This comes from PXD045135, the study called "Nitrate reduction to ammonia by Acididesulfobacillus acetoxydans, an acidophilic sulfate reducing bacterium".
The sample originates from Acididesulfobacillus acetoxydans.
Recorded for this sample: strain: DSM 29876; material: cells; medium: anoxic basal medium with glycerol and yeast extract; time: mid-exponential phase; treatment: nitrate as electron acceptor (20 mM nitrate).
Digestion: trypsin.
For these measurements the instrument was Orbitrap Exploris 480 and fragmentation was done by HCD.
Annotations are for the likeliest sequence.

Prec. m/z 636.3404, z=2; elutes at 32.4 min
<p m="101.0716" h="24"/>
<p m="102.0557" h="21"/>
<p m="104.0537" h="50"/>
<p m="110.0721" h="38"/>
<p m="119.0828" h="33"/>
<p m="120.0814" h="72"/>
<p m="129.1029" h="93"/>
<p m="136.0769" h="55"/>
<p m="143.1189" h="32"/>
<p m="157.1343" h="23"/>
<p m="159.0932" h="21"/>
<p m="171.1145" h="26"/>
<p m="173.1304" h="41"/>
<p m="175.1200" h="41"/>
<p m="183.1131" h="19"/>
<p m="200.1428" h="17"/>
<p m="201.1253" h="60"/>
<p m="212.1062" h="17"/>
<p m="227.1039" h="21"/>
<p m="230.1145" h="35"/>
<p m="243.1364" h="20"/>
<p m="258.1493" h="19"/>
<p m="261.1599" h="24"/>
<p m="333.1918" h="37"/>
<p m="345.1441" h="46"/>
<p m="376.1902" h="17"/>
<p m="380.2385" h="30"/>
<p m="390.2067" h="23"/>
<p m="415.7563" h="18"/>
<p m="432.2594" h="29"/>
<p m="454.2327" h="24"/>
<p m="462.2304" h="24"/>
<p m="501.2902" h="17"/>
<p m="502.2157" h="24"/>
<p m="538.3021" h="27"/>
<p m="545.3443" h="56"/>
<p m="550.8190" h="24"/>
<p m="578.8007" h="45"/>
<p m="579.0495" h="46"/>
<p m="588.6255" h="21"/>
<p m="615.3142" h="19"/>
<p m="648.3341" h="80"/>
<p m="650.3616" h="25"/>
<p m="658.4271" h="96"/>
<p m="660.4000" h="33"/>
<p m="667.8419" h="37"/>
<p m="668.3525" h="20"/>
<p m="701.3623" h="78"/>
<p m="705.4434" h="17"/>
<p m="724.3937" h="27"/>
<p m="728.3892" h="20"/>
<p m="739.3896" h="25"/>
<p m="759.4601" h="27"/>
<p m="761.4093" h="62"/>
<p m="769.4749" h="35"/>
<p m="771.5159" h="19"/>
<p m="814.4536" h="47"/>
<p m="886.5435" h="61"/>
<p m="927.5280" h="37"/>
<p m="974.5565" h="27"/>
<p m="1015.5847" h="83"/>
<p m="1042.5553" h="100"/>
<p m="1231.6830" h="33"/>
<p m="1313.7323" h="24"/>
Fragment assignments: y(1) = 175.12 | y(4) = 538.30 | y(5) = 701.36 | y(6) = 814.45 | y(7) = 927.53 | y(8) = 1042.56 | b(2) = 230.11 | b(3) = 345.14 | b(2)-H2O = 212.11 | Q immonium = 101.07 | Y immonium = 136.08
What it could be:
1. TQDLLYYISR	99%
Mods: none
Elemental formula: C58H90N14O18
Calculated mass: 1270.6558 Da
Bond coverage: 6 of 9
Organism: Acididesulfobacillus acetoxydans